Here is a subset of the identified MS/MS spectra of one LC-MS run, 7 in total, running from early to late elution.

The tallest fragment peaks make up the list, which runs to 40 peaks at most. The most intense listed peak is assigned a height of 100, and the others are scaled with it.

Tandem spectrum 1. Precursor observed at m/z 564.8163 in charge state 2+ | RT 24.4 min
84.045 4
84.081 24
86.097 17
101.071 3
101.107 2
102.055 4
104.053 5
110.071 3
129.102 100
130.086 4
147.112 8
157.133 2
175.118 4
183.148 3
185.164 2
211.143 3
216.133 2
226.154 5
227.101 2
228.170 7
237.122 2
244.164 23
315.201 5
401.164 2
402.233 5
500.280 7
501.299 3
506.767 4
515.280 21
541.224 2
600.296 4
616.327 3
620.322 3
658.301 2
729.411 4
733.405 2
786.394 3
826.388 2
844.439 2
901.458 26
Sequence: VKGDIDVSAPK
Conf.: 0.99
Marked peaks:
y1-18: 129.102
y9: 901.458
K-17 immonium: 84.081
y2: 244.164
y10(2+): 515.280
L/I immonium: 86.097
y1: 147.112
b2: 228.170
y4: 402.233
y3: 315.201
y2-18: 226.154
y10-17(2+): 506.767
y1-17: 130.086
y7: 729.411
y5: 501.299
y6: 616.327
b2-17: 211.143
K immonium: 101.107
y8: 844.439
GDID internal: 401.164
Looks chimeric with: KVEQDPEMLEESKK, charge 3, m/z 563.95; its peaks: b5 600.296, y5 620.322, y6 733.405, b7 826.388

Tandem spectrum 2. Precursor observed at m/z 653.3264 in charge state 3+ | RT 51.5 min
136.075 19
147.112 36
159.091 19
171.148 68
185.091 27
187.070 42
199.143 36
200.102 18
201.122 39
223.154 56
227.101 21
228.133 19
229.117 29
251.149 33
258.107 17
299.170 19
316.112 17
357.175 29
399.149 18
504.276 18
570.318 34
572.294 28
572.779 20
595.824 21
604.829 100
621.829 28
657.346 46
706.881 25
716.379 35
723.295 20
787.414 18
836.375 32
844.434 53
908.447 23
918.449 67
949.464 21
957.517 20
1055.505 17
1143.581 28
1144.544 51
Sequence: ETGEEVAVGELGAGGGGAGGRK
Conf.: 0.90
Marked peaks:
y11: 844.434
y16(2+): 657.346
y1: 147.112
y9: 716.379
AVGE internal: 357.175
y15(2+): 621.829
y14(2+): 572.294
y14: 1143.581
y17(2+): 706.881
y12: 957.517
LGAG internal: 299.170
AVG internal: 228.133
y10: 787.414
b4-18: 399.149
GEE internal: 316.112

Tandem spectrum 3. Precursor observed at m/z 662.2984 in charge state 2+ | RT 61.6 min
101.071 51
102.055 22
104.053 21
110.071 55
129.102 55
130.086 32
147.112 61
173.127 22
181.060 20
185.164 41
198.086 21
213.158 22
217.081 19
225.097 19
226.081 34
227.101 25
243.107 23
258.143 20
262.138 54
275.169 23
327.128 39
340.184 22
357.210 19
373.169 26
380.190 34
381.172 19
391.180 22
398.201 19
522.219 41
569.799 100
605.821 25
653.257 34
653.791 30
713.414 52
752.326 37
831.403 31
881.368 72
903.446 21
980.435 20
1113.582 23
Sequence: QNTVEVMMEDK
Conf.: 0.99
Marked peaks:
y7: 881.368
y1: 147.112
y1-18: 129.102
y2: 262.138
a1: 101.071
y4: 522.219
b3-17: 327.128
y6: 752.326
y5: 653.257
b2-17: 226.081
y1-17: 130.086
y3-18: 373.169
b2: 243.107
E immonium: 102.055
y3: 391.180
M immonium: 104.053
y8: 980.435
b2-18: 225.097

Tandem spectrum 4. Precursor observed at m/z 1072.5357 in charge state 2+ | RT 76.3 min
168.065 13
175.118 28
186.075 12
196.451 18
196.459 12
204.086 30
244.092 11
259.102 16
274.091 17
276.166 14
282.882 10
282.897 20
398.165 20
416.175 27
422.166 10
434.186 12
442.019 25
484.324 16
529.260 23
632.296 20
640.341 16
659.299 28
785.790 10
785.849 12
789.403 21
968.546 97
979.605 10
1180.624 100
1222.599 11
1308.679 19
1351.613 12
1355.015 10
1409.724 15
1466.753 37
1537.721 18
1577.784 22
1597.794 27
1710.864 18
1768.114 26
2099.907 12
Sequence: STSSAIMGTQPDPSATQPIVR
Conf.: 0.90
Marked peaks:
y11: 1180.624
y9: 968.546
y14: 1466.753
y1: 175.118
y15: 1597.794
b5-18: 416.175
b6-18: 529.260
y12: 1308.679
y16: 1710.864
y4: 484.324
y13: 1409.724
b5: 434.186

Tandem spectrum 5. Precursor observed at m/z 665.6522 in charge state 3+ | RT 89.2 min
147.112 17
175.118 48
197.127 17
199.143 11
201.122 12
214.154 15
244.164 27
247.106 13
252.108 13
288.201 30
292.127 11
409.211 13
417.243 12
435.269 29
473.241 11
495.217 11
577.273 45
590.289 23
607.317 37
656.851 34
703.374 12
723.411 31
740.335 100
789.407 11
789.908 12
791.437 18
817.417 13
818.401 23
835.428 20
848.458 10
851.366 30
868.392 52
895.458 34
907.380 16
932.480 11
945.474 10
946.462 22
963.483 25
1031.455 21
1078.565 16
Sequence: QLVHELDQYQYC(cam)ELR as its M+1 isotope
Conf.: 0.90
Marked peaks:
y5: 740.335
y6: 868.392
y1: 175.118
y4: 577.273
b5: 607.317
y2: 288.201
y6-17: 851.366
b8: 963.483
b5-17: 590.289
b7-17: 818.401
b8-17: 946.462
y7: 1031.455
b7: 835.428
a2: 214.154
b7-18: 817.417
b7-18(2+): 409.211
b6-17: 703.374
y3: 417.243
QY internal: 292.127
b8-18(2+): 473.241
HELD internal: 495.217
b8-18: 945.474

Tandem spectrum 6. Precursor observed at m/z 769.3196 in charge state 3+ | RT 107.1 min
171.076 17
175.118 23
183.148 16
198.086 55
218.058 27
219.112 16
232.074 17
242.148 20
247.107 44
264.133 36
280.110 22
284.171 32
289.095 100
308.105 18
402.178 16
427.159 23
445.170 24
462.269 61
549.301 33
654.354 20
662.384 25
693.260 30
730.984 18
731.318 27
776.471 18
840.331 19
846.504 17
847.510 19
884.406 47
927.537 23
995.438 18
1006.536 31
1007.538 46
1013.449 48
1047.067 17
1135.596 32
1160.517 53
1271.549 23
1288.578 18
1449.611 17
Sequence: QYSTAC(cam)FC(cam)QFEDDLEQHK
Conf.: 0.90
Marked peaks:
y9: 1160.517
y8: 1013.449
y7: 884.406
a2: 264.133
y2: 284.171
b6-18: 693.260
y10-17: 1271.549
y5: 654.354
b7-18: 840.331
y8-18: 995.438
y10: 1288.578
Looks chimeric with: GC(cam)ALQC(cam)AILSPAFK, charge 2, m/z 768.39; its peaks: b2 218.058, b3 289.095, b4 402.178, y4 462.269, y5 549.301, y6 662.384, y8 846.504, y9 1006.536

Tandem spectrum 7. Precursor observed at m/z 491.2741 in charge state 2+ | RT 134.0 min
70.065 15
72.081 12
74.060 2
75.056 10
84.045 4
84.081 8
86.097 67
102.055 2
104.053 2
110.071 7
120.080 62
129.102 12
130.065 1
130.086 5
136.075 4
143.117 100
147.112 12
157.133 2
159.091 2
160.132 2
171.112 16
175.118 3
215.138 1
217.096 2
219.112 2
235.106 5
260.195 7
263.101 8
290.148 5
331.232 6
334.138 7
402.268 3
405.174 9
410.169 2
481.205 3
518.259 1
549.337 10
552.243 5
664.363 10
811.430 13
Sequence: GIFDFAALK
Conf.: 0.99
Marked peaks:
a2: 143.117
L/I immonium: 86.097
F immonium: 120.080
b2: 171.112
y7: 811.430
y1: 147.112
y1-18: 129.102
y5: 549.337
y6: 664.363
DFAA internal: 405.174
K-17 immonium: 84.081
FD internal: 263.101
DFA internal: 334.138
y2: 260.195
y3: 331.232
y1-17: 130.086
FD-28 internal: 235.106
FAA internal: 290.148
y4: 402.268
FDFA internal: 481.205
FA internal: 219.112
FDF internal: 410.169

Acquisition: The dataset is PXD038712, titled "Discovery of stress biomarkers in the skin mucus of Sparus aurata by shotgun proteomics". Sample: Sparus aurata. Sample details: material: skin mucus; treatment: hypoxia. Protease used: trypsin. The mass spectrometer was Q Exactive.